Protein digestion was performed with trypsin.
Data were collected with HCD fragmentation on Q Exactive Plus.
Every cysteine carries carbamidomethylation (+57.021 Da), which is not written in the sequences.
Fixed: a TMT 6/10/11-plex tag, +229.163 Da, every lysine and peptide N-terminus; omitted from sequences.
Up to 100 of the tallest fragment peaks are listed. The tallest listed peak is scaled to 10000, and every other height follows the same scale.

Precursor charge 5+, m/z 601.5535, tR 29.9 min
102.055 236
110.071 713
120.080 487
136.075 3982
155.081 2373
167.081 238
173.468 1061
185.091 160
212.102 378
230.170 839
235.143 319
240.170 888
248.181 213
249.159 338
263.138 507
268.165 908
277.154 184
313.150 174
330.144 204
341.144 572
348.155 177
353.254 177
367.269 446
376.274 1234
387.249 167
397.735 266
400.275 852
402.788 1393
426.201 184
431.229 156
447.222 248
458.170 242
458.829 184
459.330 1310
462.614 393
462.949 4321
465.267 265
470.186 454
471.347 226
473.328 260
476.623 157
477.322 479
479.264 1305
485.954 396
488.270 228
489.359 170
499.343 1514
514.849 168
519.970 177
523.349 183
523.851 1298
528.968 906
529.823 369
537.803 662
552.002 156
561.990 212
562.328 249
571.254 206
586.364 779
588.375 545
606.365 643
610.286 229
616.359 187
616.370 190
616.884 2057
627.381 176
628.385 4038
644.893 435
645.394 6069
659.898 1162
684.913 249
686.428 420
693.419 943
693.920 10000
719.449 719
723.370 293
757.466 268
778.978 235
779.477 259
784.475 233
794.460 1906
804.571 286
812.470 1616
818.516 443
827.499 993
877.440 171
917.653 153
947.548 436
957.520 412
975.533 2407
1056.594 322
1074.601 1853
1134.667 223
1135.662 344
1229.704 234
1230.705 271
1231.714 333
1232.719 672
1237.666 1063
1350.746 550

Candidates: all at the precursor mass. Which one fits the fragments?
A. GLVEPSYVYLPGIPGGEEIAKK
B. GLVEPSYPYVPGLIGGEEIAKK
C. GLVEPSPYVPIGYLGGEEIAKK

A
Totals of matched b and y ions: 23 for A, 15 for B and 14 for C.

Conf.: near certain, 99%
Assigned peaks: {"imm E": 102.055, "imm Y": 136.075, "int(PG)": 155.081, "int(PS-H2O)": 167.081, "int(PS)": 185.091, "int(PGG)": 212.102, "tag ion": 230.170, "int(YV-CO)": 235.143, "int(YL-CO)": 249.159, "int(YV)": 263.138, "int(LPG)": 268.165, "int(YL)": 277.154, "int(PSY-H2O)": 330.144, "int(PGGE)": 341.144, "int(PSY)": 348.155, "y2(2+)": 367.269, "y1": 376.274, "b2": 400.275, "y3(2+)": 402.788, "int(YVY)": 426.201, "int(YLPG)": 431.229, "int(PSYV)": 447.222, "y4(2+)": 459.330, "y9(3+)": 462.949, "int(PGGEE)": 470.186, "a3": 471.347, "b3": 499.343, "y5-H2O(2+)": 514.849, "y5(2+)": 523.851, "y12(3+)": 552.002, "y6(2+)": 588.375, "int(PSYVY)": 610.286, "y7(2+)": 616.884, "b4": 628.385, "y8(2+)": 645.394, "y9-H2O(2+)": 684.913, "y9(2+)": 693.920, "int(PSYVYL)": 723.370, "y11(2+)": 778.978, "y11(2+) iso1": 779.477, "a6": 784.475, "b6-H2O": 794.460, "y3": 804.571, "b6": 812.470, "y12(2+)": 827.499, "y4": 917.653, "b7-H2O": 957.520, "b7": 975.533, "b8-H2O": 1056.594, "b8": 1074.601, "b9": 1237.666, "b10": 1350.746}